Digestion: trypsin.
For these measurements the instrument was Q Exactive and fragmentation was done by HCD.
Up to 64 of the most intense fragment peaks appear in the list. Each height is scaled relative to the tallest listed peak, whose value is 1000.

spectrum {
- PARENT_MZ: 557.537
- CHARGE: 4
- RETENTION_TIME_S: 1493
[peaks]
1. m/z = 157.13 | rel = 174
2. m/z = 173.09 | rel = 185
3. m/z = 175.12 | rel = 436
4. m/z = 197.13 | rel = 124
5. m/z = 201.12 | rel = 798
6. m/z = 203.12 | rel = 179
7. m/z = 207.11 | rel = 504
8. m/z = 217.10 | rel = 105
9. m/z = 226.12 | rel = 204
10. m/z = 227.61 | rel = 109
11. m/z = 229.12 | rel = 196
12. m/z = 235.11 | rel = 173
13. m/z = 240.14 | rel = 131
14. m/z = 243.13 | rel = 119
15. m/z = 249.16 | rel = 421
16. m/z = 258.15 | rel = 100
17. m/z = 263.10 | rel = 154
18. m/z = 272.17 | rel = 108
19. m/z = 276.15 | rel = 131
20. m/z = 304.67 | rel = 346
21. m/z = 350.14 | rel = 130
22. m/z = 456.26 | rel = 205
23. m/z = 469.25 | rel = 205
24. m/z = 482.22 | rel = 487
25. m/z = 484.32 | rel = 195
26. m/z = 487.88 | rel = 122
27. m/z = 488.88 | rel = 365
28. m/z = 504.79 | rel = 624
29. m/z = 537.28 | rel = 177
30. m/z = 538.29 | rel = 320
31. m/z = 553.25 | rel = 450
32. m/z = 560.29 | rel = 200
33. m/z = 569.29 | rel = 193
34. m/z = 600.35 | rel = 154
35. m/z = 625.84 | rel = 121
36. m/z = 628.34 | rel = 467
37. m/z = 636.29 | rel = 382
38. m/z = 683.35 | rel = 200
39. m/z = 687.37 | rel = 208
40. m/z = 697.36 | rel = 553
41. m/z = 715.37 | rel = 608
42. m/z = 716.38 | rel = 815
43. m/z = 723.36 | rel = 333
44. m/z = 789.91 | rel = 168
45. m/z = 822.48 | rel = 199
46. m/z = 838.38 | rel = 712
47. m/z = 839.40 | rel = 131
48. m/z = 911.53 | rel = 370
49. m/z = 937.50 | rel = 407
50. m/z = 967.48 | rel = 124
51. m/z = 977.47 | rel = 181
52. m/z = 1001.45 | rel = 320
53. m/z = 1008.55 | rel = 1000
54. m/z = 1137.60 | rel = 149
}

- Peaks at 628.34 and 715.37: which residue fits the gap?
  The observed gap, 87.03, agrees with the residue mass of serine (S), 87.03.

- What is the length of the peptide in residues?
  A total of 20 residues.

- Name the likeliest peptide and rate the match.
  1. LRGETASFDIEAN[+0.9840]GKVYVEK | 0.98

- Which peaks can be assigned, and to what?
  276.15: y2, 538.29: y4, 822.48: y7, 937.50: y8, 469.25: y8++, 1008.55: y9, 1137.60: y10, 569.29: y10++, 625.84: y11++, 683.35: y12++, 456.26: b4, 628.34: b6, 715.37: b7, 977.47: b9, 258.15: y2-H2O, 560.29: y10-H2O++, 697.36: b7-H2O, 537.28: b10-NH3++, 967.48: b18-H2O++, 600.35: a6, 350.14: int SFD

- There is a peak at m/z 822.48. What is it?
  At m/z 822.48: y7, corresponding to the last 7 residues (GKVYVEK), charge 1+.

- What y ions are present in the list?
  y2, y4, y7, y8, y9, y10, y11 and y12.